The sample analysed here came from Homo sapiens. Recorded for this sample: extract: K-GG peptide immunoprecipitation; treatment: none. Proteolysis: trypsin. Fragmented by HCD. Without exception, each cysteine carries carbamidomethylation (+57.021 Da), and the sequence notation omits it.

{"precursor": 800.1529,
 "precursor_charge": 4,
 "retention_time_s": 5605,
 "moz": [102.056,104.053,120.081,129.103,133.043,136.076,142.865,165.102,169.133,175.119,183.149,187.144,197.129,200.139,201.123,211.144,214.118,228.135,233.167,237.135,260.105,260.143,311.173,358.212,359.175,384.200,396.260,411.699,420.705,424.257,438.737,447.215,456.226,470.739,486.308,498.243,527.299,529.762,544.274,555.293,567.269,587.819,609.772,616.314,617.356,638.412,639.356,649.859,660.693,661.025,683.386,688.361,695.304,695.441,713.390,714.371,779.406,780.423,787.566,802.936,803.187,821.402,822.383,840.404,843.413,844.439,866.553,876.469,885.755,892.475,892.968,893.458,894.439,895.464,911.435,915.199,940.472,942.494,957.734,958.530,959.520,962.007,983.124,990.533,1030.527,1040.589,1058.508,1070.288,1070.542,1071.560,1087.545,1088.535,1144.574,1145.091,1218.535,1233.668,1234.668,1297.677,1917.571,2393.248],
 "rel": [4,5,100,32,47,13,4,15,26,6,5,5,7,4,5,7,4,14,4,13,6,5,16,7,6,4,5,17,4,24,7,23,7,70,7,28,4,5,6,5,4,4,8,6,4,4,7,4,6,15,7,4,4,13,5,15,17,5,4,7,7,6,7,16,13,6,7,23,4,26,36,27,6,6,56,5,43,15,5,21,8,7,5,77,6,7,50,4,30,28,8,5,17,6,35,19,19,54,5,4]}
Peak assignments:
104.05	immonium M
120.08	immonium F
133.04	immonium C(cam)
169.13	internal PV-CO
175.12	y1
183.15	internal PL-CO
197.13	internal PV
200.14	internal NL-CO
211.14	internal PL
214.12	internal VN
228.14	internal NL
237.14	b2
260.14	internal MK
311.17	internal PVN
358.21	internal PLF
359.18	internal NLM
384.20	b3
411.70	b8-H2O++
420.71	b8++
424.26	internal PVNL
438.74	y8-CH4SO++
447.22	b9-H2O++
456.23	b9++
470.74	y8++
486.31	internal KPLF
498.24	b4
529.76	b10++
544.27	y9++
555.29	internal PVNLM
609.77	b11++
639.36	y5
660.69	y17+++
713.39	y12++
821.40	b15++
822.38	b8-H2O
840.40	b8
843.41	y7
876.47	y8-CH4SO
892.48	y15++
911.44	b9
940.47	y8
958.53	y17-CH4SO++
990.53	y17++
1058.51	b10
1070.54	y18++
1087.55	y9
1218.54	b11
1297.68	y11
Peptide call: VHFNPTGSAFCPVNLMKPLFPGM[+15.9949]GFIFR
Conf.: very strong
PTMs: oxidation on M23; Elemental formula: C150H221N37O35S3; Theoretical neutral mass: 3196.5813 Da; Precursor error: +0.4 ppm; Cleavages seen: 16 of 27; Source protein: Protein FAM117A (FAM117A, Q9C073); Location: 372-399; Organism: Homo sapiens; Precursor neutral mass: 3196.582 Da; Stretches of unproven order: V1-H2, P5-S8, P12-V13, N14-L15, P18-L19, G22-M23, G24-F27